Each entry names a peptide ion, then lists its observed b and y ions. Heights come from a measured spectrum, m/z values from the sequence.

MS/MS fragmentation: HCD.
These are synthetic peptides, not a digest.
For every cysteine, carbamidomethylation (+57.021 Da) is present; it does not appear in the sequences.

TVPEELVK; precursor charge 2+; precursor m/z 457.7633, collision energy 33
- (147.113 422) y1+
- (201.123 70) b2+
- (246.181 401) y2+
- (298.176 46) b3+
- (359.265 297) y3+
- (488.308 390) y4+
- (617.350 1000) y5+

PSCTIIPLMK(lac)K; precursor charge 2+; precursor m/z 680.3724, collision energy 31
- (147.113 146) y1+
- (185.092 233) b2+
- (344.707 10) y5++
- (347.229 167) y2+
- (446.170 19) b4+
- (478.269 193) y3+
- (559.254 7) b5+
- (591.353 24) y4+
- (631.846 58) y10++
- (688.406 1000) y5+
- (801.490 288) y6+
- (914.574 100) y7+
- (1015.622 178) y8+
- (1175.653 23) y9+

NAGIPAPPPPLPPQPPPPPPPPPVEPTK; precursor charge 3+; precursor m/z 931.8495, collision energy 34
- (147.113 116) y1+
- (186.087 112) b2+
- (243.109 81) b3+
- (356.193 69) b4+
- (453.246 1000) b5+
- (481.271 135) y9++
- (524.283 800) b6+
- (573.324 38) y5+
- (836.459 70) y16++
- (1219.678 672) y24++
- (1219.683 672) b13+
- (1349.746 60) y13+

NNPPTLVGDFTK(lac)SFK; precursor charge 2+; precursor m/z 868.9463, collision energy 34
- (147.113 134) y1+
- (229.093 239) b2+
- (294.181 152) y2+
- (326.146 91) b3+
- (381.213 141) y3+
- (581.329 85) y4+
- (637.330 17) b6+
- (682.377 72) y5+
- (706.377 73) y12++
- (754.903 1000) y13++
- (829.445 148) y6+
- (944.472 68) y7+
- (1001.494 529) y8+
- (1100.562 357) y9+
- (1213.646 179) y10+
- (1314.694 164) y11+
- (1411.747 323) y12+
- (1508.800 93) y13+

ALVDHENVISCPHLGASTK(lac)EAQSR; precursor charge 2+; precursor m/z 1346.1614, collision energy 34
- (175.119 196) y1+
- (185.128 158) b2+
- (262.151 170) y2+
- (390.210 83) y3+
- (461.247 393) y4+
- (536.283 341) b5+
- (590.289 169) y5+
- (665.325 545) b6+
- (779.368 547) b7+
- (790.405 187) y6+
- (878.437 791) b8+
- (891.453 125) y7+
- (978.485 267) y8+
- (991.521 280) b9+
- (1049.522 116) y9+
- (1106.544 928) y10+
- (1219.628 328) y11+
- (1356.687 97) y12+
- (1453.739 1000) y13+
- (1700.802 84) y15+

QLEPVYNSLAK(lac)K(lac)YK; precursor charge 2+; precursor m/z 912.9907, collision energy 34
- (147.113 518) y1+
- (242.150 1000) b2+
- (371.193 163) b3+
- (510.292 192) y3+
- (781.445 624) y5+
- (894.529 243) y6+
- (981.562 269) y7+
- (1095.604 199) y8+
- (1258.668 353) y9+
- (1454.789 409) y11+

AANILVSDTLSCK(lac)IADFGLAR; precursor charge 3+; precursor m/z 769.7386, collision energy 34
- (143.081 74) b2+
- (175.119 238) y1+
- (246.156 101) y2+
- (257.124 436) b3+
- (370.208 319) b4+
- (416.262 247) y4+
- (483.293 165) b5+
- (563.330 646) y5+
- (582.361 126) b6+
- (678.357 389) y6+
- (749.394 1000) y7+
- (779.911 141) b14++
- (862.478 559) y8+
- (885.468 40) b9+
- (1062.594 276) y9+
- (1085.584 36) b11+

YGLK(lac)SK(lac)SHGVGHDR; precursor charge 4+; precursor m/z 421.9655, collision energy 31
- (175.119 574) y1+
- (214.106 108) y3++
- (221.092 345) b2+
- (267.650 13) b4++
- (288.807 14) y8+++
- (290.146 63) y2+
- (355.513 54) y9+++
- (384.523 254) y10+++
- (389.191 214) y7++
- (432.707 152) y8++
- (451.229 211) y11+++
- (484.226 233) y4+
- (488.923 245) y12+++
- (507.930 121) y13+++
- (532.765 122) y9++
- (534.292 30) b4+
- (576.281 1000) y10++
- (583.295 182) y5+
- (621.324 7) b5+
- (640.316 315) y6+
- (676.339 554) y11++
- (777.375 87) y7+
- (864.407 92) y8+
- (1151.555 19) y10+

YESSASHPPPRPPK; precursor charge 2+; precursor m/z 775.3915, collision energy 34
- (341.218 130) y3+
- (394.742 123) y7++
- (691.425 260) y6+
- (762.305 211) b7+
- (788.478 1000) y7+
- (925.537 136) y8+

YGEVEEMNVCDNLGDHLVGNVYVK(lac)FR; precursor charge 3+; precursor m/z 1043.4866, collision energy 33
- (175.119 968) y1+
- (221.092 697) b2+
- (322.187 174) y2+
- (350.135 1000) b3+
- (449.203 198) b4+
- (522.303 372) y3+
- (702.393 185) y11++
- (784.435 243) y5+
- (997.547 172) y7+
- (1054.568 977) y8+
- (1153.636 702) y9+
- (1266.720 232) y10+

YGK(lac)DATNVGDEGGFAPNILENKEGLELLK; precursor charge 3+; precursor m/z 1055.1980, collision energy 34
- (147.113 393) y1+
- (260.197 410) y2+
- (373.281 203) y3+
- (421.208 821) b3+
- (536.235 410) b4+
- (672.429 260) y6+
- (708.320 146) b6+
- (801.472 312) y7+
- (805.462 573) y14++
- (840.980 195) y15++
- (921.431 148) b8+
- (929.567 145) y8+
- (1043.609 546) y9+
- (1122.081 210) y21++
- (1171.616 171) y22++
- (1172.652 607) y10+
- (1285.736 685) y11+
- (1398.820 133) y12+
- (1512.863 132) y13+
- (1609.916 1000) y14+
- (1680.953 169) y15+
- (1942.064 129) y18+

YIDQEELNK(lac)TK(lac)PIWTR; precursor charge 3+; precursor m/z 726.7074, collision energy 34
- (175.119 319) y1+
- (276.167 35) y2+
- (277.155 95) b2+
- (336.695 54) y5++
- (392.182 31) b3+
- (462.246 139) y3+
- (520.240 31) b4+
- (575.330 43) y4+
- (587.335 24) y8++
- (649.283 31) b5+
- (672.383 1000) y5+
- (778.325 63) b6+
- (872.499 217) y6+
- (973.547 273) y7+
- (1173.663 56) y8+
- (1205.568 35) b9+
- (1287.706 34) y9+

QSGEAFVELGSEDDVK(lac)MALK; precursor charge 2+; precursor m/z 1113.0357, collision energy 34
- (147.113 562) y1+
- (216.098 245) b2+
- (273.119 294) b3+
- (331.234 569) y3+
- (402.162 291) b4+
- (462.274 936) y4+
- (662.391 1000) y5+
- (876.486 324) y7+
- (1264.609 859) y11+
- (1377.693 577) y12+
- (1506.736 555) y13+